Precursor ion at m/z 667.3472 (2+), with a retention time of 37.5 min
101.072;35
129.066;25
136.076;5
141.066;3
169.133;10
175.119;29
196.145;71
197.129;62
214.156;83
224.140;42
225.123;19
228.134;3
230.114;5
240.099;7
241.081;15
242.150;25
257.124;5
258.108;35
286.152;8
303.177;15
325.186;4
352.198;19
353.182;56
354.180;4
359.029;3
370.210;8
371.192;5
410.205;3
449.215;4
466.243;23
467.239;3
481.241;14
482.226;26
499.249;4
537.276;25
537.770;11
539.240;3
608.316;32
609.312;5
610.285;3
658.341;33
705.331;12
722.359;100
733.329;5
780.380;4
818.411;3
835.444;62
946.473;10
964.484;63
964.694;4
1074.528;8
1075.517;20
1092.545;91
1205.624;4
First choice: QIQEINAAYQR [0.99]
Modified residues: none | Calculated monoisotopic mass: 1332.6786 Da | Error: +0.9 ppm | Intensity explained: 81% | Organism: Dreissena polymorpha | Measured neutral mass: 1332.680 Da | Order taken from the database: none
Fragment assignments: {"175.119": "y1", "303.177": "y2", "466.243": "y3", "537.276": "y4", "608.316": "y5", "722.359": "y6", "835.444": "y7", "964.484": "y8", "1092.545": "y9", "1205.624": "y10", "242.150": "b2", "370.210": "b3", "499.249": "b4", "286.152": "y2-17", "449.215": "y3-17", "705.331": "y6-17", "818.411": "y7-17", "946.473": "y8-18", "1074.528": "y9-18", "1075.517": "y9-17", "537.770": "y9-18^2", "224.140": "b2-18", "225.123": "b2-17", "352.198": "b3-18", "353.182": "b3-17", "481.241": "b4-18", "482.226": "b4-17", "780.380": "b7-17", "101.072": "a1", "214.156": "a2", "658.341": "prec-18^2", "228.134": "internal-IN", "230.114": "internal-QE-28", "240.099": "internal-QE-18", "257.124": "internal-NAA", "258.108": "internal-QE", "371.192": "internal-IQE", "136.076": "imm(Y)"}

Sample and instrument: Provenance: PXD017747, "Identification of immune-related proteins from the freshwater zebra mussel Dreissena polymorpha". Sampled organism(s): Dreissena polymorpha. Digestion protease: trypsin. Acquisition instrument: Q Exactive HF.